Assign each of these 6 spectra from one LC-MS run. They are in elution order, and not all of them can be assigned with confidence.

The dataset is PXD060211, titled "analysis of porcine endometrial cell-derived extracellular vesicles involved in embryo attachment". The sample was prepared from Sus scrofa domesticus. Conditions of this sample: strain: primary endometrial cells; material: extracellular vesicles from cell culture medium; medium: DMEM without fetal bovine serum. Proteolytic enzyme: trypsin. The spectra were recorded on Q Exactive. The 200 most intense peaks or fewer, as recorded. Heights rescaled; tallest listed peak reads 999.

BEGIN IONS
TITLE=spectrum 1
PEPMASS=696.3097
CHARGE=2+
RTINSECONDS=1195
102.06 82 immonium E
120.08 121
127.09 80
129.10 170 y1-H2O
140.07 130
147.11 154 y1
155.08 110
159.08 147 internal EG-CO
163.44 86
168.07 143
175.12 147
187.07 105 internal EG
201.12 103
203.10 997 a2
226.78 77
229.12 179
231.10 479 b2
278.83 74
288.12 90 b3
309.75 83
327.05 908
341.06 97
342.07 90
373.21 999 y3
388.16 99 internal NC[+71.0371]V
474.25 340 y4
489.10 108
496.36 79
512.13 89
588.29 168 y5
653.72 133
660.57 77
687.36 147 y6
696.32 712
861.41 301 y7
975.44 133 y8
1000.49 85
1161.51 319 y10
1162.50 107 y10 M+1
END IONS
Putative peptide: TEGENC[+71.0371]VNTPEK - high, 90%

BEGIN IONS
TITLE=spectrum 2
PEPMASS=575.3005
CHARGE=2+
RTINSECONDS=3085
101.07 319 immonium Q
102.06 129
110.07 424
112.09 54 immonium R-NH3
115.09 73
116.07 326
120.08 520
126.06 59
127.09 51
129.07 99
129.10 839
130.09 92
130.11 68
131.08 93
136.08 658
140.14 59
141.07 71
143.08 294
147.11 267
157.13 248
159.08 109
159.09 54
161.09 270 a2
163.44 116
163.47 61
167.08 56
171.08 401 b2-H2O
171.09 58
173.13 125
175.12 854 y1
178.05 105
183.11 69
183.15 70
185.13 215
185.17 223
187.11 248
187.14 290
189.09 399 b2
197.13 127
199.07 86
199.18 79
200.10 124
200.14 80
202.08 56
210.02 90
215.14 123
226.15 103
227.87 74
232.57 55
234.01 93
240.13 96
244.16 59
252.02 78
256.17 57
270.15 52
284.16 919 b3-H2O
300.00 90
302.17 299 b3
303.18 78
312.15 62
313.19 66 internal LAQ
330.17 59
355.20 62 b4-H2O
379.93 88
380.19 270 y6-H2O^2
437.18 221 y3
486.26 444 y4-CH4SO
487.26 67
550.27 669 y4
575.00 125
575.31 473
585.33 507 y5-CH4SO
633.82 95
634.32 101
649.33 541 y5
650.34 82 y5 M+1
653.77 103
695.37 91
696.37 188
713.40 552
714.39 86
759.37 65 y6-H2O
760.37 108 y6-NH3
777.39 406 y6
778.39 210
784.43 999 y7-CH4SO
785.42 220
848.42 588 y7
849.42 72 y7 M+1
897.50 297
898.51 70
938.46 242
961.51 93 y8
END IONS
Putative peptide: STLAQVIM[Oxidation]DR - very high, 99%
Elemental formula: C47H84N14O17S
Precursor error: +0.4 ppm
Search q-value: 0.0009

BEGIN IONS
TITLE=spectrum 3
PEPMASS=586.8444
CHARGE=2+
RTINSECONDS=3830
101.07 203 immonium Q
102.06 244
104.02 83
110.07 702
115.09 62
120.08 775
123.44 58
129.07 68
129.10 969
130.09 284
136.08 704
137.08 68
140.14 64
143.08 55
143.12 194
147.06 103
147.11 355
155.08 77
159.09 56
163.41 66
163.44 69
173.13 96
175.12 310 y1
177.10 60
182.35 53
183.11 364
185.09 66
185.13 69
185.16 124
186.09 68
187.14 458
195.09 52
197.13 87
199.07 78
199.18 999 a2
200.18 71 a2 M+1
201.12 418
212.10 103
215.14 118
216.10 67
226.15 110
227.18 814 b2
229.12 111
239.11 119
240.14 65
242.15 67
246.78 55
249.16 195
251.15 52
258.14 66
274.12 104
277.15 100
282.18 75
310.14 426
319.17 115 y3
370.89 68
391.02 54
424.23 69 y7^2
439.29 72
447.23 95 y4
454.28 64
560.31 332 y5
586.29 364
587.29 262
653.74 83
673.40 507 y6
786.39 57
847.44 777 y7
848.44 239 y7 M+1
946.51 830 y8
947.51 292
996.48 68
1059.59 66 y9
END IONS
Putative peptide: ILVC[+71.0371]LLQGSR - high, 90%

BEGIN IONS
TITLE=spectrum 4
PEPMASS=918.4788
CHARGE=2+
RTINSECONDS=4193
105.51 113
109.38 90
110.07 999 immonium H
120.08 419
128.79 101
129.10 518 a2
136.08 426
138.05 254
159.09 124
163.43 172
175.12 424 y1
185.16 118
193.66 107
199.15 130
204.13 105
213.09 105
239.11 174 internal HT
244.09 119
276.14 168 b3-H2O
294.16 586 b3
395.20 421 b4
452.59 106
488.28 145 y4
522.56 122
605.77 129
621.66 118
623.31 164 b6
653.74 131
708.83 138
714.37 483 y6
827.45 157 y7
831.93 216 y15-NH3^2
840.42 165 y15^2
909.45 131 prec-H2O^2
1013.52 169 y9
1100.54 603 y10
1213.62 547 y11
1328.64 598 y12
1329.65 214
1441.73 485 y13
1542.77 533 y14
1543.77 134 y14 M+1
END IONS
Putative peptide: GVHTLDLSGELPEALER - low, 50%; else GVHTLDLSGEIPEALER - low, 50%
These differ only by I and L, which have the same mass.

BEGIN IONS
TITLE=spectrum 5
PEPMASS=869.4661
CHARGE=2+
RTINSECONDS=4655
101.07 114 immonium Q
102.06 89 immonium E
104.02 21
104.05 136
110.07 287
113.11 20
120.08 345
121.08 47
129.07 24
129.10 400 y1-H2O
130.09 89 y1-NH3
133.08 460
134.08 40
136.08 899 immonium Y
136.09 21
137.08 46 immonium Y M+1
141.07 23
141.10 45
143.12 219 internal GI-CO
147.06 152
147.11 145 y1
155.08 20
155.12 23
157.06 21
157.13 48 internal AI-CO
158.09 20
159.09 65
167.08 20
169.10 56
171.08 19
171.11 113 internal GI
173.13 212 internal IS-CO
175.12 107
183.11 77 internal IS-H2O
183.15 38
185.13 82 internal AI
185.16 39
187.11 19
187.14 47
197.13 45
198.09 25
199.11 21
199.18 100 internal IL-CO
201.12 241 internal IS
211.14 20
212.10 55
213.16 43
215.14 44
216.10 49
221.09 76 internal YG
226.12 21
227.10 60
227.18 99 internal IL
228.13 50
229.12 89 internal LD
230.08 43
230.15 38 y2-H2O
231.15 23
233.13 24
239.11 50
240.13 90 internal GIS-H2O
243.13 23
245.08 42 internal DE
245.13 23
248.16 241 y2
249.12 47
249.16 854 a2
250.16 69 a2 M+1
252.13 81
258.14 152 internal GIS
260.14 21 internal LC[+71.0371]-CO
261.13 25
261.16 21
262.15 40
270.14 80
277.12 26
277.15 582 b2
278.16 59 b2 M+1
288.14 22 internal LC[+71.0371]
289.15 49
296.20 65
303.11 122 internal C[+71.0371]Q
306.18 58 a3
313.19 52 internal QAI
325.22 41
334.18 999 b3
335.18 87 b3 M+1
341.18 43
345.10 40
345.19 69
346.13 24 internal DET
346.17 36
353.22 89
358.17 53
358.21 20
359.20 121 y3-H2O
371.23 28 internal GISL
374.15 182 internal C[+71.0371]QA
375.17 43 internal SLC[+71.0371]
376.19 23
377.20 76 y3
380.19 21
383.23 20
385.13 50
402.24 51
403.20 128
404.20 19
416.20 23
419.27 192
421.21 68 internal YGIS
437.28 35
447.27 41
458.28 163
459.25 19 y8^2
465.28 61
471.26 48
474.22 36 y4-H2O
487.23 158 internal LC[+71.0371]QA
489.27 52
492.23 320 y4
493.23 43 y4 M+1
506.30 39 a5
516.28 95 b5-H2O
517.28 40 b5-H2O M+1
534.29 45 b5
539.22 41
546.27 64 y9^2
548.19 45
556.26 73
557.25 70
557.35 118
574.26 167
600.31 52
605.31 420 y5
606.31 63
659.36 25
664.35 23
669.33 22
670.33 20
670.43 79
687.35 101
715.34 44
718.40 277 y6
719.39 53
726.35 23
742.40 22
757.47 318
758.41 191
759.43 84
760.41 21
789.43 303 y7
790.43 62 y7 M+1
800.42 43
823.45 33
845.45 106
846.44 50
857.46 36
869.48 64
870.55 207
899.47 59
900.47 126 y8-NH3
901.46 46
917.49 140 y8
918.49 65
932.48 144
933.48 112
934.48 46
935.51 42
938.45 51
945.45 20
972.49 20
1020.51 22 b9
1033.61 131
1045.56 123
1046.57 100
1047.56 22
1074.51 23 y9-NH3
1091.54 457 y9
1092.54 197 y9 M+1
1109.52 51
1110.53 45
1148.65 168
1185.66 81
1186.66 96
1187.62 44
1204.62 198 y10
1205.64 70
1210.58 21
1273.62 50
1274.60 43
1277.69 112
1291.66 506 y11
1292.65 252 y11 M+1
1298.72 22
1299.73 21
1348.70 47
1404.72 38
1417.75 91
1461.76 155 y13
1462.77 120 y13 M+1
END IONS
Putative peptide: LYGISLC[+71.0371]QAILDETK - high, 90%

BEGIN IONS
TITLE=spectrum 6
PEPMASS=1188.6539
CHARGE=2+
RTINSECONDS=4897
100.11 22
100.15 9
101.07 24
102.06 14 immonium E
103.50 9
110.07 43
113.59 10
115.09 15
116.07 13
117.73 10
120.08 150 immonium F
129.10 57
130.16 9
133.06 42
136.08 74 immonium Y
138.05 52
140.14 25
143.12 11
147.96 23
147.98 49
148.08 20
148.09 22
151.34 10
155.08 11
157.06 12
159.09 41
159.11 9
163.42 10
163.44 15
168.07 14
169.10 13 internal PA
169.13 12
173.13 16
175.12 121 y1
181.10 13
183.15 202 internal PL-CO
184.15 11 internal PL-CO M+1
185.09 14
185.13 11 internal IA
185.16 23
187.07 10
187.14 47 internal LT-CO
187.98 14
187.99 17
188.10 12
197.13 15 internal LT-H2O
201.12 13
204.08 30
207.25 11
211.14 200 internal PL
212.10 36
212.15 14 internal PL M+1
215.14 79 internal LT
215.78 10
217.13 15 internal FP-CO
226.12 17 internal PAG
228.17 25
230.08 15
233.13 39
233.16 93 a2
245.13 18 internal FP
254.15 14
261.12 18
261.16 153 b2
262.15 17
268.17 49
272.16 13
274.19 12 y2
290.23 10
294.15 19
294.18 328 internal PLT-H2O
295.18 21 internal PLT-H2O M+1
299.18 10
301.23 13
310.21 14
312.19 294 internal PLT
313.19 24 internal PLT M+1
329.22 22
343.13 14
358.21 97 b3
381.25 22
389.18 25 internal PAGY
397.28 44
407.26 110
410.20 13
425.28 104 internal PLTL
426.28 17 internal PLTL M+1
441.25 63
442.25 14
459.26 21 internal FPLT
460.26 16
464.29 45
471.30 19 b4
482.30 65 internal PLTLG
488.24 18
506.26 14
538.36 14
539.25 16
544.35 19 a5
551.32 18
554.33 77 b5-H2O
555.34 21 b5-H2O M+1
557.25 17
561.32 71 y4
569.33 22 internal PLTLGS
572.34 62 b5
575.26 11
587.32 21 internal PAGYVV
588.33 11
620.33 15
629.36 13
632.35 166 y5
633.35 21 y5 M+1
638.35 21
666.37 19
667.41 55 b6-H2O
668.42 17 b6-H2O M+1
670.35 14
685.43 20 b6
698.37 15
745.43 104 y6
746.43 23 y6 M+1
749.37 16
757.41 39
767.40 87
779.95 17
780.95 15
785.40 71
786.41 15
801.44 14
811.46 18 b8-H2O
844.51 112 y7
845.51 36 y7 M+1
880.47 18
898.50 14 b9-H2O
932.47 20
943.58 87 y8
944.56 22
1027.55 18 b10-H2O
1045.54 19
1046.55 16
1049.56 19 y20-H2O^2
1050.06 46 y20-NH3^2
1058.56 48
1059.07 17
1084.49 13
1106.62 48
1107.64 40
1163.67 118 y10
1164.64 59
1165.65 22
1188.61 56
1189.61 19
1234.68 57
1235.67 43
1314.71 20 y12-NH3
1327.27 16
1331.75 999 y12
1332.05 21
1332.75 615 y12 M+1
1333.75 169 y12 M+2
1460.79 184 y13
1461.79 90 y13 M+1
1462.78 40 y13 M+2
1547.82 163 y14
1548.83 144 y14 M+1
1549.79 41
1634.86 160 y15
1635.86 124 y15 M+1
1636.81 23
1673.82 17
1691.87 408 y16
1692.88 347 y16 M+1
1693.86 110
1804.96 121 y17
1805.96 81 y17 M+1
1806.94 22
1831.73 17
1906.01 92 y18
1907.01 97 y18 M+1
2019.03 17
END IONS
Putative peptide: IFPLTLGSSEPAGYVVIAC[+71.0371]LVR - high, 90%